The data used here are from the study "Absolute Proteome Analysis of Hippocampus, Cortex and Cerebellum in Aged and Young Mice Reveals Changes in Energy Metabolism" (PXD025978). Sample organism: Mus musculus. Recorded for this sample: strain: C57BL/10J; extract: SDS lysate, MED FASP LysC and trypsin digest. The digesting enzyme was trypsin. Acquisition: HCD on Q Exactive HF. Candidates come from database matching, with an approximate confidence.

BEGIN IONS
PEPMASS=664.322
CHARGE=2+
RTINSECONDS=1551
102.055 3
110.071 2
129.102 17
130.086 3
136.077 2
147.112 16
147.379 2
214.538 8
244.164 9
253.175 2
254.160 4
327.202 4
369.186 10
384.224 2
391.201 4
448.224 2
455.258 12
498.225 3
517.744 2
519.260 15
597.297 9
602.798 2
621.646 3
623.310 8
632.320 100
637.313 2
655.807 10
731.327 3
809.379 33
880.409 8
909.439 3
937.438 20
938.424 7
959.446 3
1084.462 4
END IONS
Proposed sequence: RPDEVPDAGPM[+15.9949]K
Estimated probability: 99%
Calculated monoisotopic mass: 1326.6238 Da
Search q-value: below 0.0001
Measured neutral mass: 1326.629 Da
Fragment annotation:
147.112  y1 +K
391.201  y3 +PM[+15.9949]
448.224  y4 +G
519.260  y5 +A
731.327  y7 +PD
959.446  y9 +EV
254.160  b2 +RP
369.186  b3 +D
498.225  b4 +E
597.297  b5 +V
809.379  b7 +PD
880.409  b8 +A
937.438  b9 +G
517.744  b10++ +P
129.102  y1-H2O
130.086  y1-NH3
327.202  y3-CH4SO
384.224  y4-CH4SO
455.258  y5-CH4SO
909.439  a9
632.320  precursor-CH4SO++
655.807  precursor-NH3++
102.055  E immonium